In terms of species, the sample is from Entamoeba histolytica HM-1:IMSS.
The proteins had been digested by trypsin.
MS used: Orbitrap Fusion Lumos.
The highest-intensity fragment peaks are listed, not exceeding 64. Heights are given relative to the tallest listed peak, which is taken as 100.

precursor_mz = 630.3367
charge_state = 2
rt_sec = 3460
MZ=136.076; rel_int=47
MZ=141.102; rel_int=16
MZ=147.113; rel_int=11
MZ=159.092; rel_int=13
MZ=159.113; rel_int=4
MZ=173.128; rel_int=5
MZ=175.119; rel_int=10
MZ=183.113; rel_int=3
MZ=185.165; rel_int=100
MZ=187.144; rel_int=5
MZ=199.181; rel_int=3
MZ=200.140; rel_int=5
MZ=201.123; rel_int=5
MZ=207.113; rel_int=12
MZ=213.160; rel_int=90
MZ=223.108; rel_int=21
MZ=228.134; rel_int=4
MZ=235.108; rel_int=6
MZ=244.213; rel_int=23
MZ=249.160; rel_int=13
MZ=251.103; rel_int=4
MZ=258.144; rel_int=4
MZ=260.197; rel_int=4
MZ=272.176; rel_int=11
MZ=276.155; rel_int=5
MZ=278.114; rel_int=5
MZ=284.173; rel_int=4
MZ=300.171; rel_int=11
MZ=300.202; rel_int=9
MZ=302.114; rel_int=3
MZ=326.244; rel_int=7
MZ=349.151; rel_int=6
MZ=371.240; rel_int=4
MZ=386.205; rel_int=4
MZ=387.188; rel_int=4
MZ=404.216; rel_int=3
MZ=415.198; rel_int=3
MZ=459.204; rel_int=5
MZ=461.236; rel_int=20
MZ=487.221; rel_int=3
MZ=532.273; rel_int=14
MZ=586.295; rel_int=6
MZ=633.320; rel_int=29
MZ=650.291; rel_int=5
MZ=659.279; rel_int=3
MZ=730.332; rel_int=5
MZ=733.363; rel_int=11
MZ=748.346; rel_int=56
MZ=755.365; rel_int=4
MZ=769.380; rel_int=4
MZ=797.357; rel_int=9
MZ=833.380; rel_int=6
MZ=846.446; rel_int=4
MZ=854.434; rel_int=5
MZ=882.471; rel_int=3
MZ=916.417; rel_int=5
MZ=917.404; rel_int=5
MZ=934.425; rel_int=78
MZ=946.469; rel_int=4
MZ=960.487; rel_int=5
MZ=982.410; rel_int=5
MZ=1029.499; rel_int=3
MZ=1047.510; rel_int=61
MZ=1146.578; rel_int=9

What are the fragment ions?
  147.113 y1
  159.092 immonium W
  185.165 a2
  213.160 b2
  258.144 y2-H2O
  272.176 internal IW-CO
  276.155 y2
  300.171 internal IW
  302.114 internal WD
  326.244 b3
  386.205 y3-H2O
  387.188 y3-NH3
  404.216 y3
  415.198 internal IWD
  459.204 y8-NH3 2+
  461.236 y4
  532.273 y5
  633.320 y6
  730.332 y7-H2O
  748.346 y7
  916.417 y8-H2O
  917.404 y8-NH3
  934.425 y8
  1029.499 y9-H2O
  1047.510 y9
  1146.578 y10

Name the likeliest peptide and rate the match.
  IVIWDTAGQEK (prob. 0.99)

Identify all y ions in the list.
y1, y2, y3, y4, y5, y6, y7, y8, y9 and y10.

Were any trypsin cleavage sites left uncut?
No, none.

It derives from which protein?
Rab family GTPase (EHI_129740, A0A8U0WPU8), residues 58 to 68 (not unique: other genes encoding it, 1).

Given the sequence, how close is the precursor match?
The expected m/z is 630.3352, making the error +2.5 ppm.